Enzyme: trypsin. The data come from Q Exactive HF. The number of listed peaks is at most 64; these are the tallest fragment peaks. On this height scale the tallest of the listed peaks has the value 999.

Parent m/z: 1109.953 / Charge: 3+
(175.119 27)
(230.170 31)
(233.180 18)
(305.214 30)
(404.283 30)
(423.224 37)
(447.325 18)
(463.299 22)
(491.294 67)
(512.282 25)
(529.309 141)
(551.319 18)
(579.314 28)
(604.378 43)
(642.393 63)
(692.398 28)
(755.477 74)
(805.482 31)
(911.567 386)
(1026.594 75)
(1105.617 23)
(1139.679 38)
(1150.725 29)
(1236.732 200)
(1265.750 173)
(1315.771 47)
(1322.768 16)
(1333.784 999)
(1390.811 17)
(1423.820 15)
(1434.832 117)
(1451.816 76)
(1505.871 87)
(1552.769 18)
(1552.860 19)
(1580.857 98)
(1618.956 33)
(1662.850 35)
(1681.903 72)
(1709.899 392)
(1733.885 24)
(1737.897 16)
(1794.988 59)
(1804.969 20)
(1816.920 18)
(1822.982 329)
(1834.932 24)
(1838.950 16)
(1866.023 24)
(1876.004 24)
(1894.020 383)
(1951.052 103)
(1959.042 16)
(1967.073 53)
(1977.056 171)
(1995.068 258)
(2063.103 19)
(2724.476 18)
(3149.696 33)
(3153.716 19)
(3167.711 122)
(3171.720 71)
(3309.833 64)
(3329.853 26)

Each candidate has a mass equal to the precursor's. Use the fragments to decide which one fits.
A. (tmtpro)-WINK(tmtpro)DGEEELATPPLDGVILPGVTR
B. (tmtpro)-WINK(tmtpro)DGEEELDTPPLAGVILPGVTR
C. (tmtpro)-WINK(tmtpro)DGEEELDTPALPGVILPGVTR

A fits best.

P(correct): 99%
Fragment ions:
175.12 → y1+
529.31 → y5+
642.39 → y6+
755.48 → y7+
911.57 → y9+
1026.59 → y10+
1139.68 → y11+
1236.73 → y12+
1333.78 → y13+
1434.83 → y14+
1505.87 → y15+
1618.96 → y16+
2063.10 → y20+
2724.48 → y23+
491.29 → b1+
604.38 → b2+
1150.73 → b4+
1265.75 → b5+
1322.77 → b6+
1451.82 → b7+
1580.86 → b8+
1709.90 → b9+
1822.98 → b10+
1894.02 → b11+
1995.07 → b12+
3153.72 → b24+
512.28 → y5-NH3+
1315.77 → y13-H2O+
1804.97 → b10-H2O+
1876.00 → b11-H2O+
1977.06 → b12-H2O+
463.30 → a1+
1423.82 → a7+
1552.86 → a8+
1681.90 → a9+
1794.99 → a10+
1866.02 → a11+
1967.07 → a12+
423.22 → int PPLD
579.31 → int PPLDGV
305.21 → cleaved tag